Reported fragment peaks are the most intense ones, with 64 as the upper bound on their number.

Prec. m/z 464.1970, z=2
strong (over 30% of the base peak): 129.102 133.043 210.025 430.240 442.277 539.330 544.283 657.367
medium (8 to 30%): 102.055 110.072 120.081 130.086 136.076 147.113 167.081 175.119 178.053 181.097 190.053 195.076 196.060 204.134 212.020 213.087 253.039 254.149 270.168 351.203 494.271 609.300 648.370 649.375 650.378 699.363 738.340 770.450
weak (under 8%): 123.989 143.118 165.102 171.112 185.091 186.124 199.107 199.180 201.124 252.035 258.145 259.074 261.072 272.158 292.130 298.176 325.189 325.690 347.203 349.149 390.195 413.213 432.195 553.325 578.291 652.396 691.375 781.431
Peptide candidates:
1) (+42.01)-M(+15.99)EDFATR (0.90)
Modified residues: acetylation on the N-terminus and oxidation on M1 | Elemental formula: C38H58N10O15S | Share of listed intensity explained: 15% | Bonds covered: 5 of 6 | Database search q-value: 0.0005 | From protein: Transmembrane protein 243, mitochondrial (Tmem243, B2RVB9) | Precursor neutral mass: 926.379 Da | Residues the ladder does not order: A5-T6
Labelled peaks: 102.055 immonium E, 120.081 immonium F, 175.119 y1, 190.053 b1, 347.203 y3, 432.195 precursor-CH4SO²⁺, 494.271 y4, 609.300 y5, 738.340 y6
Likely also present: TKYQGIC(+57.02)PPVAR [z=3] - 442.277 y4, 539.330 y5, 578.291 b5, 691.375 b6, 699.363 y6

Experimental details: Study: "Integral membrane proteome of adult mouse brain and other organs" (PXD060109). Sample species: Mus musculus. Membrane preparations extracted with 100 mM Na2CO3 pH 11, pellets solubilized in ComplexioLyte91, short SDS-PAGE, in-gel tryptic digestion; nanoLC C18 reversed-phase, LTQ Orbitrap XL (also Q Exactive HF-X), label-free quantification. Recorded for this sample: genotype: wild type; material: lung; extract: integral membrane fraction (carbonate-extracted); time: adult. The protease here was trypsin.